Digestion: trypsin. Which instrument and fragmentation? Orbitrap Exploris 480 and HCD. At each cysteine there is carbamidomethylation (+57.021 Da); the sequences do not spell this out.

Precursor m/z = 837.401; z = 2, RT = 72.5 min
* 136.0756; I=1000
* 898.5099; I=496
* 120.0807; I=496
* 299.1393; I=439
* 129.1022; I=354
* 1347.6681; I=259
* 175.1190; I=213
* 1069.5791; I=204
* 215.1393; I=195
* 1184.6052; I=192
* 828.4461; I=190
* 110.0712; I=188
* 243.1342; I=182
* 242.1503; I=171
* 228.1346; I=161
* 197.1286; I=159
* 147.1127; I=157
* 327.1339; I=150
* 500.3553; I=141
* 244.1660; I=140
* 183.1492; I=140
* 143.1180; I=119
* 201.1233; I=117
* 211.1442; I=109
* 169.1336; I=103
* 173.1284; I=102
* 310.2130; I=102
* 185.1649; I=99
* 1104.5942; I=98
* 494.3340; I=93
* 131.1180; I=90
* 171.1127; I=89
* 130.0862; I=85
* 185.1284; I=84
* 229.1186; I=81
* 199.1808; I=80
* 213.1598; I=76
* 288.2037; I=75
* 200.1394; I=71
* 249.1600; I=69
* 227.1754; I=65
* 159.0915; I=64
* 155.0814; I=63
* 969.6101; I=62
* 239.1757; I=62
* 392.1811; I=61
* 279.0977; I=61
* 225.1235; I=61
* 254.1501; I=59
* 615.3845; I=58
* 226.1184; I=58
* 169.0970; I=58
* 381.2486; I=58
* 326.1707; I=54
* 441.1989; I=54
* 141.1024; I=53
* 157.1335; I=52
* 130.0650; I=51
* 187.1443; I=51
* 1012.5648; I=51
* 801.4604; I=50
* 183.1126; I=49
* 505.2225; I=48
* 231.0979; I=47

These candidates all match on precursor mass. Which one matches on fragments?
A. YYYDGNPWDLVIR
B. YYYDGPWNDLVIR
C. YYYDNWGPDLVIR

Option A, YYYDGNPWDLVIR. Matches (b and y ions) = 11 for A, 9 for B and 8 for C.

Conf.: 99%
Fragment assignments:
175.12 → y1+ +R
288.20 → y2+ +I
500.36 → y4+ +LV
615.38 → y5+ +D
801.46 → y6+ +W
898.51 → y7+ +P
1012.56 → y8+ +N
1069.58 → y9+ +G
1184.61 → y10+ +D
1347.67 → y11+ +Y
327.13 → b2+ +YY
299.14 → a2+
136.08 → imm. Y
159.09 → imm. W